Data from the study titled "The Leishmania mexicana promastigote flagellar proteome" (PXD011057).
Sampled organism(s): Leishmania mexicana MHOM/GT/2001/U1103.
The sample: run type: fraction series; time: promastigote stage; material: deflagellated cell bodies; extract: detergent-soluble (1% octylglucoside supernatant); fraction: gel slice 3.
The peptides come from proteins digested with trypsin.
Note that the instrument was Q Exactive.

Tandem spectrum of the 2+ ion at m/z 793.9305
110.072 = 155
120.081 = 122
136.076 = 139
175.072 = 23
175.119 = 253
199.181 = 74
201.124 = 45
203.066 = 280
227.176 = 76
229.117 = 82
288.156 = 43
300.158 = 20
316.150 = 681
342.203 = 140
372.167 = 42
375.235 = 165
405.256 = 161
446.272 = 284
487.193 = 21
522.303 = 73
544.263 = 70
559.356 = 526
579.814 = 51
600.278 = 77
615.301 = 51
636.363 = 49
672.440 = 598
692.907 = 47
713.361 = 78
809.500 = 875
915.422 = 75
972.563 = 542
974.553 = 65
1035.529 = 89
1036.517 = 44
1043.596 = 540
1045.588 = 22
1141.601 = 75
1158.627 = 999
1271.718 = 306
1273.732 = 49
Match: SDLLDAYHLLASLR
How sure: 0.99
Modified residues: none; Elemental formula: C71H115N19O22; Cleavages seen: 11 of 13; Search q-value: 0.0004; From protein: 5-methyltetrahydropteroyltriglutamate--homocysteine S-methyltransferase (LMXM_30_0010, E9B1E9); Species: Leishmania mexicana; Neutral mass: 1585.846 Da; Order taken from the database: S1-D2, S12-L13
Peaks accounted for: {"110.072": "imm. H", "136.076": "imm. Y", "175.072": "a_2", "175.119": "y_1", "199.181": "int(LL-CO)", "201.124": "int(SL)", "203.066": "b_2", "227.176": "int(LL)", "229.117": "int(DL)", "288.156": "a_3", "300.158": "int(LDA)", "316.150": "b_3", "342.203": "int(DLL)", "372.167": "int(AYH)", "375.235": "y_3", "405.256": "y_7²⁺", "446.272": "y_4", "487.193": "int(DAYH)", "522.303": "y_9²⁺", "544.263": "b_5", "559.356": "y_5", "579.814": "y_10²⁺", "615.301": "b_6", "636.363": "y_11²⁺", "672.440": "y_6", "692.907": "y_12²⁺", "809.500": "y_7", "915.422": "b_8", "972.563": "y_8", "1043.596": "y_9", "1141.601": "b_10", "1158.627": "y_10", "1271.718": "y_11"}